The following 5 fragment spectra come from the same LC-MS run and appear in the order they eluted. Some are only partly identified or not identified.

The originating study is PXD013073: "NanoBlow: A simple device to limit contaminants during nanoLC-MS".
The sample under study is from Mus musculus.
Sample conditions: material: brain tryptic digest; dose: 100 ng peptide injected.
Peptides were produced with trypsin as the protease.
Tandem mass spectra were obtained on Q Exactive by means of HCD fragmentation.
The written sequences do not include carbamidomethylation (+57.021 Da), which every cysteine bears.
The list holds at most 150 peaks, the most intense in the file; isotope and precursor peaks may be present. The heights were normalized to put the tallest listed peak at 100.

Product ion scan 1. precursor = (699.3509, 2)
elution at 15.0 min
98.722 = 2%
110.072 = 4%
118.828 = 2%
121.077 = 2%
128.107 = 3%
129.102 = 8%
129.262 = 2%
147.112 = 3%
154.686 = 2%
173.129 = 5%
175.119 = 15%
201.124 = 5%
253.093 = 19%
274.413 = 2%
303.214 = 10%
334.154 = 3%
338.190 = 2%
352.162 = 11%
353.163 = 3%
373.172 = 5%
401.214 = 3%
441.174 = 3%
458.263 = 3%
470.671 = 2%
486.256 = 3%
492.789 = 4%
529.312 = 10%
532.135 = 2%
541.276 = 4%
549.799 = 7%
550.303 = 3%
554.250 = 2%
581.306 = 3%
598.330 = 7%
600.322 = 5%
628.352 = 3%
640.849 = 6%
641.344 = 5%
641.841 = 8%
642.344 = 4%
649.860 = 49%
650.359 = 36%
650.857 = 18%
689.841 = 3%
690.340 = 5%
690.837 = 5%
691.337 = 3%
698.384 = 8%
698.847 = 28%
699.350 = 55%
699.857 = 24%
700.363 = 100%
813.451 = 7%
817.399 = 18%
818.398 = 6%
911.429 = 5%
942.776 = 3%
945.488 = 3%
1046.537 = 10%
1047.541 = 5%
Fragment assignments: 175.119 y1, 817.399 y8, 945.488 y9, 1046.537 y10, 641.841 y12(2+), 253.093 b2, 352.162 b3, 581.306 b5, 334.154 b3-18, 690.340 precursor-18(2+), 690.837 precursor-17(2+), 699.350 precursor(2+), 110.072 imm. H, 353.163 b3 13C, 642.344 y12(2+) 13C, 691.337 precursor-17(2+) 13C, 699.857 precursor(2+) 13C, 818.398 y8 13C, 1047.541 y10 13C
First choice: DHVTKPTAMGQGR [0.99]
Share of listed intensity explained: 35%
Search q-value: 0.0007

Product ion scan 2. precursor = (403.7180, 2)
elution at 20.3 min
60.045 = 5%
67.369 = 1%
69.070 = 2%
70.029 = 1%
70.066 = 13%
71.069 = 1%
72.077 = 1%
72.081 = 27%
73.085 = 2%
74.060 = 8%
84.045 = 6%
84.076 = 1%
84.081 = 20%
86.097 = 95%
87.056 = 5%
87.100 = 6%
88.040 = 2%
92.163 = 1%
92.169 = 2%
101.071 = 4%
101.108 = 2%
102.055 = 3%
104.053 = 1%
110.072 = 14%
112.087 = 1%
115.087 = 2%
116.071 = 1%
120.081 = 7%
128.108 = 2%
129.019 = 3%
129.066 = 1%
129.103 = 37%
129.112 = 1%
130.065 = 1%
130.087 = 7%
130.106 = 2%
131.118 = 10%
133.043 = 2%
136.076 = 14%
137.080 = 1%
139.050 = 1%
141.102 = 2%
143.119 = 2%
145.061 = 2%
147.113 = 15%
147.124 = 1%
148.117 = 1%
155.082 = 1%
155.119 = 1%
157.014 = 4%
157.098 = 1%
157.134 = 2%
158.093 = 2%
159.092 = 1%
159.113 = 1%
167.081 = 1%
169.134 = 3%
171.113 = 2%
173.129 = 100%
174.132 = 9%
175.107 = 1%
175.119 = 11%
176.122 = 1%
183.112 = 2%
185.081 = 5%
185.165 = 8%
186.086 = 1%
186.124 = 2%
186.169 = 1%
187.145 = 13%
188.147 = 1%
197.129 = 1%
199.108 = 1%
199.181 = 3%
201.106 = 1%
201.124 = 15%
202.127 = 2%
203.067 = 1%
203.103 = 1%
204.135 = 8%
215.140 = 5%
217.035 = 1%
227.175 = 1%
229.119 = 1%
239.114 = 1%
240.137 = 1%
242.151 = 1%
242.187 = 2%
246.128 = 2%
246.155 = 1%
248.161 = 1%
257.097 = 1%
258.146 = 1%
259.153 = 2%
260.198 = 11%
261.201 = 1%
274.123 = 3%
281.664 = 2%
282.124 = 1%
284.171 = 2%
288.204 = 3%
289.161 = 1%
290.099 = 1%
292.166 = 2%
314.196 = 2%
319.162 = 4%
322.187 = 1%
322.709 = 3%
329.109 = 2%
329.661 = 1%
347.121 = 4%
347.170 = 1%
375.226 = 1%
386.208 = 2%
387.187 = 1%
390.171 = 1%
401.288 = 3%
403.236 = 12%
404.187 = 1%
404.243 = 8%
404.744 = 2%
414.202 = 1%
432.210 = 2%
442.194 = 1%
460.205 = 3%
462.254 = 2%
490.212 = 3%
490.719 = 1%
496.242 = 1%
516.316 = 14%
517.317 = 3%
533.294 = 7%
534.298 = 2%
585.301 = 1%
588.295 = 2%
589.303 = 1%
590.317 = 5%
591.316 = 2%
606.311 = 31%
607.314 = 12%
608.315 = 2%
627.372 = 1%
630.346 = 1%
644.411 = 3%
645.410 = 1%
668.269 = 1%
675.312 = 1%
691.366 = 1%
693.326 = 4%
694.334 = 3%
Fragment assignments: 147.113 y1, 260.198 y2, 375.226 y3, 462.254 y4, 606.311 y6, 201.124 b2, 258.146 b3, 432.210 b5, 129.103 y1-18, 130.087 y1-17, 242.187 y2-18, 588.295 y6-18, 183.112 b2-18, 240.137 b3-18, 414.202 b5-18, 60.045 a1, 173.129 a2, 143.119 internal-LG-28, 145.061 internal-GS, 171.113 internal-LG, 203.067 internal-SD, 229.119 internal-DL, 290.099 internal-SSD, 347.121 internal-GSSD, 84.081 imm. K-17, 86.097 imm. L/I, 88.040 imm. D, 101.108 imm. K, 87.100 imm. L/I 13C, 148.117 y1 13C, 174.132 a2 13C, 202.127 b2 13C, 261.201 y2 13C, 589.303 y6-18 13C, 607.314 y6 13C, 608.315 y6 13C2
First choice: SLGSSDLK [0.99]
Share of listed intensity explained: 53%
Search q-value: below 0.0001

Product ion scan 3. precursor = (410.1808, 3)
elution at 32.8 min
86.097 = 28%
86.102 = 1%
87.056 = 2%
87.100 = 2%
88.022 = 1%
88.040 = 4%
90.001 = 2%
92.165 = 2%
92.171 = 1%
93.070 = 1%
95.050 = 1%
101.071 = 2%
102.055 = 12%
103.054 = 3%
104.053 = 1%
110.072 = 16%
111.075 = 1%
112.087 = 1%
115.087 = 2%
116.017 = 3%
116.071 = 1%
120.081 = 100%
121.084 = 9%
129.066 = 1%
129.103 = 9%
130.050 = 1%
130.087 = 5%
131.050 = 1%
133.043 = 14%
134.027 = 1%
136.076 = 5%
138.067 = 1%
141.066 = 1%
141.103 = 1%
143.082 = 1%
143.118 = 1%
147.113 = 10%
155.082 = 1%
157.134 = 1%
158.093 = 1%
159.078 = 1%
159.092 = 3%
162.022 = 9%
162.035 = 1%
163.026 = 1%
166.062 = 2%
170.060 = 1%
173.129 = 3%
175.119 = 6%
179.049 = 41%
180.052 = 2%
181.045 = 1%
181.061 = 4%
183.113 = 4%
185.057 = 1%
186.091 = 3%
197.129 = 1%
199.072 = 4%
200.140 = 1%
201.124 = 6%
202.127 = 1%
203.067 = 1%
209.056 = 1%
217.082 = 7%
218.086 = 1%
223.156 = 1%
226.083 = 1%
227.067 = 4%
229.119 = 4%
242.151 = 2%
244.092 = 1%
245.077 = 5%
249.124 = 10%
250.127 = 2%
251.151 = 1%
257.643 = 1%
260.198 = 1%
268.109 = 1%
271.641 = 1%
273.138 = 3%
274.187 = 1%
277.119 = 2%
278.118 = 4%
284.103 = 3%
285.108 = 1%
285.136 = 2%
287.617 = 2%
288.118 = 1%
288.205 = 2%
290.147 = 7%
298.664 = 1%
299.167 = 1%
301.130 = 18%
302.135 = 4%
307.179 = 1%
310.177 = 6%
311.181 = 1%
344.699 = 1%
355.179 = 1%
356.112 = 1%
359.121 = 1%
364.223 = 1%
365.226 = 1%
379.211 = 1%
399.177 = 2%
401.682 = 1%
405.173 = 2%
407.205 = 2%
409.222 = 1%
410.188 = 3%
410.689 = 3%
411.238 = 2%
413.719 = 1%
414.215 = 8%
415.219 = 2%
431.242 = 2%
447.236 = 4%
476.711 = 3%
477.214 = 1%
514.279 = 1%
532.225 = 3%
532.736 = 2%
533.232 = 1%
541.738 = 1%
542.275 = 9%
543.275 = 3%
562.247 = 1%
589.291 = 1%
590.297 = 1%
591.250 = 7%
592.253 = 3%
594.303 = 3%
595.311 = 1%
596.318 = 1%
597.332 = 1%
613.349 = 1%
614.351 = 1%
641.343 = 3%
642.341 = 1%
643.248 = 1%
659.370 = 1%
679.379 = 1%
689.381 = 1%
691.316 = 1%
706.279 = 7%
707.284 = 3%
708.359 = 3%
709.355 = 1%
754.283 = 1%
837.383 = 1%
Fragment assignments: 147.113 y1, 310.177 y2, 447.236 y3, 594.303 y4, 837.383 y6, 476.711 y7(2+), 277.119 b2, 129.103 y1-18, 130.087 y1-17, 691.316 y5-17, 532.225 y8-18(2+), 249.124 a2, 359.121 internal-DEN, 399.177 internal-NFH, 87.056 imm. N, 88.040 imm. D, 102.055 imm. E, 110.072 imm. H, 120.081 imm. F, 136.076 imm. Y, 111.075 imm. H 13C, 121.084 imm. F 13C, 250.127 a2 13C, 311.181 y2 13C, 477.214 y7(2+) 13C, 595.311 y4 13C, 596.318 y4 13C2
First choice: FEDENFHYK [0.99]
Share of listed intensity explained: 39%
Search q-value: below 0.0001

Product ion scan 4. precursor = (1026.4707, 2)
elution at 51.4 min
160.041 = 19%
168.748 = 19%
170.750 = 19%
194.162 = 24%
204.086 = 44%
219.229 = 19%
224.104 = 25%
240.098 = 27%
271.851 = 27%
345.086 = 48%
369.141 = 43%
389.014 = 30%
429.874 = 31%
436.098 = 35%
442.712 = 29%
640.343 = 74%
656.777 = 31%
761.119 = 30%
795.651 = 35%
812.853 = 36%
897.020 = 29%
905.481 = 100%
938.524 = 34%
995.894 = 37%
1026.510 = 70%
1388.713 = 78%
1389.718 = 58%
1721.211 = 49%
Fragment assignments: 640.343 y6, 905.481 y9, 1388.713 y14, 436.098 b3, 1389.718 y14 13C
First choice: DCCVEPGSELPPAPPPSSR [0.60]

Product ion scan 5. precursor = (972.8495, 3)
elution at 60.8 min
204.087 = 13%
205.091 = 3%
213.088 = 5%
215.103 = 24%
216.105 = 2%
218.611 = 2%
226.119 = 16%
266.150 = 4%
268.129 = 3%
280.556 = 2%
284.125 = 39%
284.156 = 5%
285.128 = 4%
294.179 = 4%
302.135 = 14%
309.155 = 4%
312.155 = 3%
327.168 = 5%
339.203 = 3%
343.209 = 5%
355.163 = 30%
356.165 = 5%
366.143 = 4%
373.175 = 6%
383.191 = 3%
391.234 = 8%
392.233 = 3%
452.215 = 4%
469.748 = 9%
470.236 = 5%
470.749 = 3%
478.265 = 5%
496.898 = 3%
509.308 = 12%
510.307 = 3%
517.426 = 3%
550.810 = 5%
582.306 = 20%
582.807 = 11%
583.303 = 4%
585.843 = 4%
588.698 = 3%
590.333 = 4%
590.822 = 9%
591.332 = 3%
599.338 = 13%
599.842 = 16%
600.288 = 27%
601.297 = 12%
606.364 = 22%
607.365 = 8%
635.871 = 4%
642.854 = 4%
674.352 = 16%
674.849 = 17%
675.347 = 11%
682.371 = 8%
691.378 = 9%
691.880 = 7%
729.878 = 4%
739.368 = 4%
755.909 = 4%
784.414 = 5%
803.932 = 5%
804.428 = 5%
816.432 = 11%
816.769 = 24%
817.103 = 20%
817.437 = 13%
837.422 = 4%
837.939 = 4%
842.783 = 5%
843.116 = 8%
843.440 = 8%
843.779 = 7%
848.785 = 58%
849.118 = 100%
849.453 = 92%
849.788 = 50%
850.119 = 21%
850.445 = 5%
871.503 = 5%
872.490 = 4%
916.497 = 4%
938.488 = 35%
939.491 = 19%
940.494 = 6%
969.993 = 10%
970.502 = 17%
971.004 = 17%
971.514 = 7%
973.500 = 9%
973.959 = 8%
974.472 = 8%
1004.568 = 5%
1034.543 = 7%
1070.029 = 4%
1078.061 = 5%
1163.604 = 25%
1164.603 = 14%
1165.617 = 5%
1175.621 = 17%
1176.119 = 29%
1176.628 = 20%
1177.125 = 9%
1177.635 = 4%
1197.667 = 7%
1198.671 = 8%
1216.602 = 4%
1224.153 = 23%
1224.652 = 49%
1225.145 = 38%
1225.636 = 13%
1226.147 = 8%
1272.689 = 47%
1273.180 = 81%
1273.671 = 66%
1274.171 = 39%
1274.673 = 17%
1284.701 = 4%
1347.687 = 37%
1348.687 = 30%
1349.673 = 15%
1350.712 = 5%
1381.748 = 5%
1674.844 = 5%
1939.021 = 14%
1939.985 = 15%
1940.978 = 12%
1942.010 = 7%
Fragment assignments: 343.209 y3, 600.288 y5, 938.488 y8, 469.748 y8(2+), 1163.604 y10, 582.306 y10(2+), 1347.687 y12, 674.352 y12(2+), 837.422 y15(2+), 1939.021 y18, 969.993 y18(2+), 1175.621 y22(2+), 1224.153 y23(2+), 1272.689 y24(2+), 215.103 b2, 302.135 b3, 373.175 b4, 284.125 b3-18, 355.163 b4-18, 452.215 b5-18, 266.150 internal-APP, 309.155 internal-PTQ-18, 327.168 internal-PTQ, 339.203 internal-PQI, 391.234 internal-PPPV, 478.265 internal-PPPVS, 509.308 internal-PPVSK, 606.364 internal-PPPVSK, 216.105 b2 13C, 285.128 b3-18 13C, 356.165 b4-18 13C, 392.233 internal-PPPV 13C, 510.307 internal-PPVSK 13C, 582.807 y10(2+) 13C, 583.303 y10(2+) 13C2, 601.297 y5 13C, 607.365 internal-PPPVSK 13C, 674.849 y12(2+) 13C, 675.347 y12(2+) 13C2, 939.491 y8 13C, 940.494 y8 13C2, 970.502 y18(2+) 13C, 971.004 y18(2+) 13C2, 971.514 y18(2+) 13C3, 1164.603 y10 13C, 1176.119 y22(2+) 13C, 1176.628 y22(2+) 13C2, 1177.125 y22(2+) 13C3, 1224.652 y23(2+) 13C, 1225.145 y23(2+) 13C2, 1348.687 y12 13C
First choice: DVSAPPPVSKPPAPTQPSPQPQIPCPAR [0.90]
Share of listed intensity explained: 45%
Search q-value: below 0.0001